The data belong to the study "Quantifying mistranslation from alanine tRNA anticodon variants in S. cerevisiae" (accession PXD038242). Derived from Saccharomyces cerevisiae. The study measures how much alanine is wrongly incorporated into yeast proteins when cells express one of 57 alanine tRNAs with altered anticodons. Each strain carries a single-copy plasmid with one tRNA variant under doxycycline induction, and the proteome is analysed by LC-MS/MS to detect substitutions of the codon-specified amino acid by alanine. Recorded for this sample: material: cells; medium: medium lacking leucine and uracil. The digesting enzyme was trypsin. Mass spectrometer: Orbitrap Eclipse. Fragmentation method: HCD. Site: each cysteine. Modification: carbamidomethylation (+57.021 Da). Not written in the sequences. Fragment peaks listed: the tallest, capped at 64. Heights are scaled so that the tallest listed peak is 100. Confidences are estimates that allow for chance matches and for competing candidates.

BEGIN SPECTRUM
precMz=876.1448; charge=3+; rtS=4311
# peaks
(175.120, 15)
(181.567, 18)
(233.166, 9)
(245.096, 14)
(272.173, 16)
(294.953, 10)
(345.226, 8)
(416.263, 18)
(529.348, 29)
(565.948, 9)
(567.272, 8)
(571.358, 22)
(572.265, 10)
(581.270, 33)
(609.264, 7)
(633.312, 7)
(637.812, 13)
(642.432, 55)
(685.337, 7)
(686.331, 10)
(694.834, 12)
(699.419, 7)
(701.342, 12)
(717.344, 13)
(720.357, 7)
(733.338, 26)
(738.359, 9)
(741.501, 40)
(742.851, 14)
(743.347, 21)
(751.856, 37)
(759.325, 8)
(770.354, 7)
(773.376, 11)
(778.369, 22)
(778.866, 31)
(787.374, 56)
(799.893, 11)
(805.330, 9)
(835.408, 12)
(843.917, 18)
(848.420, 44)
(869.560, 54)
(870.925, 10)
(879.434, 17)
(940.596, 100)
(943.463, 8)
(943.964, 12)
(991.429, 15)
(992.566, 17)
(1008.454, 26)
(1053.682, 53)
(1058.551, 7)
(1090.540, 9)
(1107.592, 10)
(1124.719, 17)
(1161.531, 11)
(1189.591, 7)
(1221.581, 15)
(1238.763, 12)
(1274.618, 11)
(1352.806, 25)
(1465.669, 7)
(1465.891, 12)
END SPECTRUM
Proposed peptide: EDLNHTGSHK[+42.0106]INNALAQVLLAK[+42.0106]R [90%]
PTMs: acetylation on K10 and acetylation on K22; Calculated monoisotopic mass: 2625.3987 Da; Mass error: +5.3 ppm; Matched intensity: 67%; Observed mass: 2625.413 Da
Matched peaks: y1 at 175.120; y2 at 345.226; y3 at 416.263; y4 at 529.348; y5 at 642.432; y6 at 741.501; y7 at 869.560; y8 at 940.596; y9 at 1053.682; y10 at 1124.719; y11 at 1238.763; y12 at 1352.806; y13 at 1465.891; b5 at 609.264; b9 at 991.429; b10 at 1161.531; b10^2+ at 581.270; b11 at 1274.618; b11^2+ at 637.812; b12^2+ at 694.834; b13^2+ at 751.856; b14^2+ at 787.374; b15^2+ at 843.917; b16^2+ at 879.434; b17^2+ at 943.463; b10-18^2+ at 572.265; b13-18^2+ at 742.851; b13-17^2+ at 743.347; b14-18^2+ at 778.369; b14-17^2+ at 778.866; b15-17^2+ at 835.408; b16-17^2+ at 870.925; b17^2+ M+1 at 943.964